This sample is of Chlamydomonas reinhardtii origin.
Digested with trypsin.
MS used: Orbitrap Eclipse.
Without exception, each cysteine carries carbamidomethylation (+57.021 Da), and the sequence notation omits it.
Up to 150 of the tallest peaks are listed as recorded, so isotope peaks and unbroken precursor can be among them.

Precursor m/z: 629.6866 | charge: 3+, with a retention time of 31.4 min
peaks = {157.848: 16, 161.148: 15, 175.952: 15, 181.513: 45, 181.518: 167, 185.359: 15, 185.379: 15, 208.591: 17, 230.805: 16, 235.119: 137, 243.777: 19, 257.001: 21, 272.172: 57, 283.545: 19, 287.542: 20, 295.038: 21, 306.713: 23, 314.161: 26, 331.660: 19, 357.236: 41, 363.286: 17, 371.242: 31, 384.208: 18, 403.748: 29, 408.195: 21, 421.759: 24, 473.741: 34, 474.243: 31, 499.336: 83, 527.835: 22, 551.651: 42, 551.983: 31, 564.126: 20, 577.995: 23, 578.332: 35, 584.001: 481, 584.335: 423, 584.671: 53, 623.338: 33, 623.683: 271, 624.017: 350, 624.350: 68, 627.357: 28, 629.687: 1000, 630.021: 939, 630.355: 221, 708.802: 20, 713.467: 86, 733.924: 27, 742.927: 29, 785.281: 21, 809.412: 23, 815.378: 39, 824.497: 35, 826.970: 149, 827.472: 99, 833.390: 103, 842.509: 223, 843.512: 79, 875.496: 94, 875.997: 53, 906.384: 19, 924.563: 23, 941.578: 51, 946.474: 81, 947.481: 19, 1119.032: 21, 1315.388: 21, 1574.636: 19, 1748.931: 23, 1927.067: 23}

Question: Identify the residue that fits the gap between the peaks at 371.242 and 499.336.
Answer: A difference of 128.094 is observed; it matches lysine (K), residue mass 128.095.

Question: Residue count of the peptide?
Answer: The peptide has 18 residues.

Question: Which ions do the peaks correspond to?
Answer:
| m/z | ion |
|---|---|
| 235.119 | b2 |
| 272.172 | y2 |
| 306.713 | y5²⁺ |
| 314.161 | b3-H2O |
| 357.236 | y6²⁺ |
| 371.242 | y3 |
| 408.195 | b9-H2O²⁺ |
| 421.759 | y7²⁺ |
| 473.741 | b10²⁺ |
| 474.243 | b10²⁺ 13C |
| 499.336 | y4 |
| 527.835 | y9²⁺ |
| 551.651 | y16³⁺ |
| 551.983 | y16³⁺ 13C |
| 584.001 | y17³⁺ |
| 584.335 | y17³⁺ 13C |
| 584.671 | y17³⁺ 13C2 |
| 623.683 | parent-H2O³⁺ |
| 624.017 | parent-NH3³⁺ |
| 624.350 | parent-NH3³⁺ 13C |
| 629.687 | parent³⁺ |
| 630.021 | parent³⁺ 13C |
| 630.355 | parent³⁺ 13C2 |
| 713.467 | y6 |
| 733.924 | y14-H2O²⁺ |
| 742.927 | y14²⁺ |
| 815.378 | b9-H2O |
| 824.497 | y7-H2O |
| 826.970 | y16²⁺ |
| 827.472 | y16²⁺ 13C |
| 833.390 | b9 |
| 842.509 | y7 |
| 843.512 | y7 13C |
| 875.496 | y17²⁺ |
| 875.997 | y17²⁺ 13C |
| 941.578 | y8 |
| 946.474 | b10 |
| 947.481 | b10 13C |

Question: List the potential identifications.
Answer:
#1 HPPATAGSNLVETIKVPR (0.99)